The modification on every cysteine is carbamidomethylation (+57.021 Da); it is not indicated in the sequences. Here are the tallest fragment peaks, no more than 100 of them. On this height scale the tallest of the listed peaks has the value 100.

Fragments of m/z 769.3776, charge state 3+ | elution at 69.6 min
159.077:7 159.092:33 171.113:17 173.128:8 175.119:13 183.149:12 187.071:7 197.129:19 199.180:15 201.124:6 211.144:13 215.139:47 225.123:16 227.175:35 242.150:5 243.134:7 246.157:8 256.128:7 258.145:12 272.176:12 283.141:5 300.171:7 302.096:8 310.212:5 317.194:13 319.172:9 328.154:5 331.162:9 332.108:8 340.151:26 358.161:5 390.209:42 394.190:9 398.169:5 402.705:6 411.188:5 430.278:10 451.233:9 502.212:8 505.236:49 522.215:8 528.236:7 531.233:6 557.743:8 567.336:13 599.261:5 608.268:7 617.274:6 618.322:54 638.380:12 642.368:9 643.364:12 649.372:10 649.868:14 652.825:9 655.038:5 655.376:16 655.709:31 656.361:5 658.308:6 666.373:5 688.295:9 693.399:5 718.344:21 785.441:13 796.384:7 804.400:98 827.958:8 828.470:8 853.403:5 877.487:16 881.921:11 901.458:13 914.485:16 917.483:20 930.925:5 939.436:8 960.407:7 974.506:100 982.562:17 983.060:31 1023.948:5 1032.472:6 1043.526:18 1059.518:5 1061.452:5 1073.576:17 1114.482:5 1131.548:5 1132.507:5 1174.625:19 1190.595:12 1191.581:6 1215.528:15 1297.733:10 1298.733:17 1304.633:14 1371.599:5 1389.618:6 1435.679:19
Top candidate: VASEDWGSQTATVGIWIDAGSR [very likely]
Chemical formula: C100H152N28O35
Calculated mass: 2305.0975 Da
Mass error: +5.8 ppm
Explained intensity: 43%
Bond coverage: 16 of 21
Protein match: Mitochondrial-processing peptidase subunit beta (PSYICH_LOCUS8300, A0A9P0CSJ0)
Protein positions: 58-79
Neutral mass: 2305.111 Da
Fragment ions: int. AS at 159.08 | W immonium at 159.09 | b2 at 171.11 | int. TV-CO at 173.13 | y1 at 175.12 | int. DA at 187.07 | int. TV at 201.12 | b3 at 258.15 | int. IW-CO at 272.18 | int. IW at 300.17 | y3 at 319.17 | int. SED at 332.11 | y4 at 390.21 | y7-NH3^2 at 394.19 | y7^2 at 402.71 | b5 at 502.21 | y5 at 505.24 | y6 at 618.32 | b6 at 688.30 | y7 at 804.40 | y8 at 917.48 | b9 at 960.41 | y9 at 974.51 | b10 at 1061.45 | y10 at 1073.58 | b11-H2O at 1114.48 | y11 at 1174.63 | b12-H2O at 1215.53 | b14 at 1389.62

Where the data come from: Sample from Psylliodes chrysocephalus. The peptides result from digestion with trypsin. The measurements used Q Exactive as the mass spectrometer and HCD for fragmentation.